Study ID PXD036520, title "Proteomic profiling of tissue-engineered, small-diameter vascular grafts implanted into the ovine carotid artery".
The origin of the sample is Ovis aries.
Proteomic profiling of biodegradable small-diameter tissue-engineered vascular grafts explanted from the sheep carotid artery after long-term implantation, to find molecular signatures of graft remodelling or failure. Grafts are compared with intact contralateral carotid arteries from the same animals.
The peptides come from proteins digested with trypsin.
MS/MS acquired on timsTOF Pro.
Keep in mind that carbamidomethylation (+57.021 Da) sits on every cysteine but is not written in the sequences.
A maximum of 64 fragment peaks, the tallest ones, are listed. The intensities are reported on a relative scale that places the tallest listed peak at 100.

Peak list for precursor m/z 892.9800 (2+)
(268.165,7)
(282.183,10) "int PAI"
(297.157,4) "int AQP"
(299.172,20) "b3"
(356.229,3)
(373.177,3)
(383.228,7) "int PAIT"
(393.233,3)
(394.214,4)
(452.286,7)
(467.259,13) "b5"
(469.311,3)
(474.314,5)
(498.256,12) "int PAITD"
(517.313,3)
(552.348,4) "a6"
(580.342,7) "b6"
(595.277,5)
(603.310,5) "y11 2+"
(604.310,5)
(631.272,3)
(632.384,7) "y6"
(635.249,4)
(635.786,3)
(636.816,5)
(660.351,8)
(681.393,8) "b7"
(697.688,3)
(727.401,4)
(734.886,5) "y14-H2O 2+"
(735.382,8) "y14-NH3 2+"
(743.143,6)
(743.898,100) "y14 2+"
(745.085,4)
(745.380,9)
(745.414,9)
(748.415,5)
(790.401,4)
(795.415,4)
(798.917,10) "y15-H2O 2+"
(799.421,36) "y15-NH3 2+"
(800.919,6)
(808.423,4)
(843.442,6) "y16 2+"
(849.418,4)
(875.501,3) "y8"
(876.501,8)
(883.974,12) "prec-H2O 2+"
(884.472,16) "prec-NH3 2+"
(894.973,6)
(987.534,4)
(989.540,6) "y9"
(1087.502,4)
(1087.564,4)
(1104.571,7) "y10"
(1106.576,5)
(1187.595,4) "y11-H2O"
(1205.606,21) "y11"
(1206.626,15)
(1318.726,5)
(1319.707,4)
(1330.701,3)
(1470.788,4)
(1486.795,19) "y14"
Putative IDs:
1. VAQPAITDNKDGTVTVR - secure, 99%
Precursor error: +1.5 ppm
Share of listed intensity explained: 64%